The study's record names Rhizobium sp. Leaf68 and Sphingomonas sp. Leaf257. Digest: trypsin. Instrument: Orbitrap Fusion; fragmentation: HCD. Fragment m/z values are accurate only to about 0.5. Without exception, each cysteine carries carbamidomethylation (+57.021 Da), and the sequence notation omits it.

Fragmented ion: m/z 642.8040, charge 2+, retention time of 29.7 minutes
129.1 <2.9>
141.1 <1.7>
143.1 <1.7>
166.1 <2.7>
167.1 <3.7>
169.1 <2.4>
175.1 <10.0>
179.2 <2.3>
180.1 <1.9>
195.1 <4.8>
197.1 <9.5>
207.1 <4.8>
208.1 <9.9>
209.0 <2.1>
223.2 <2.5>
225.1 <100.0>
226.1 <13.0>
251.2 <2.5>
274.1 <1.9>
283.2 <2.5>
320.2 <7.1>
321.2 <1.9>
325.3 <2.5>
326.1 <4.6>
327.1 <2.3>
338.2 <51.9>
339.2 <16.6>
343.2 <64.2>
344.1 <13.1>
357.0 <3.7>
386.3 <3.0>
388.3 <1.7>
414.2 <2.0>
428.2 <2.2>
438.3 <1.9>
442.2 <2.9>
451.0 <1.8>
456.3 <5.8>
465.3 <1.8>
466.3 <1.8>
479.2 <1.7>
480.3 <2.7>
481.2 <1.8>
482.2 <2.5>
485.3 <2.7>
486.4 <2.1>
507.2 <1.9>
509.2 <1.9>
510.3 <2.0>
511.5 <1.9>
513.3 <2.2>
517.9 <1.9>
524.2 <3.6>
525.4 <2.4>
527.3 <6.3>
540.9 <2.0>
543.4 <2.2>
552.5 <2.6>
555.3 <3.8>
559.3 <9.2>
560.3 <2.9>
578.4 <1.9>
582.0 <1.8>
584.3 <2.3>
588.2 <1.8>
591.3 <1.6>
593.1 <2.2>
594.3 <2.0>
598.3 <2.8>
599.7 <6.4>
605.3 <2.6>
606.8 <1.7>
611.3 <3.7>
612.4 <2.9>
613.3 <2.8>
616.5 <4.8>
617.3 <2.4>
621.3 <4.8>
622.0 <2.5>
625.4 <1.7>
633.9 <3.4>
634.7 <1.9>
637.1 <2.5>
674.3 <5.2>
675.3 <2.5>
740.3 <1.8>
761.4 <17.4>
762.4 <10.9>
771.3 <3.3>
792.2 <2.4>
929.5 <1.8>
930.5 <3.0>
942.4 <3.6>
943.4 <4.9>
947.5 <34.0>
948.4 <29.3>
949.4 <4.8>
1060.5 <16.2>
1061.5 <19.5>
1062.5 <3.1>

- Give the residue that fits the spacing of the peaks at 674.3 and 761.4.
  Taking the difference yields 87.1, in agreement with serine (S), residue mass 87.0.

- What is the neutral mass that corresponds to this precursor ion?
  A neutral mass of 1283.593 Da follows from (m/z − 1.00728) × 2.

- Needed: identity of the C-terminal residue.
  Arginine [R].

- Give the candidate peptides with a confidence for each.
  SHIWSDTDPAR
ID confidence: near certain
Alternatives: none close

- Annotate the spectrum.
  175.1: y_1, 197.1: a_2, 207.1: b_2-H2O, 208.1: b_2-NH3, 225.1: b_2, 320.2: b_3-H2O, 325.3: y_3-H2O, 338.2: b_3, 343.2: y_3, 524.2: b_4, 559.3: y_5, 560.3: y_5+i, 611.3: b_5, 674.3: y_6, 675.3: y_6+i, 761.4: y_7, 762.4: y_7+i, 930.5: y_8-NH3, 942.4: b_8, 947.5: y_8, 1060.5: y_9

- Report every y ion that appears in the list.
  y1, y3, y5, y6, y7, y8 and y9.

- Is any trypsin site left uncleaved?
  Missed sites: 0.

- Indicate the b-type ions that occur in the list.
  b2, b3, b4, b5 and b8.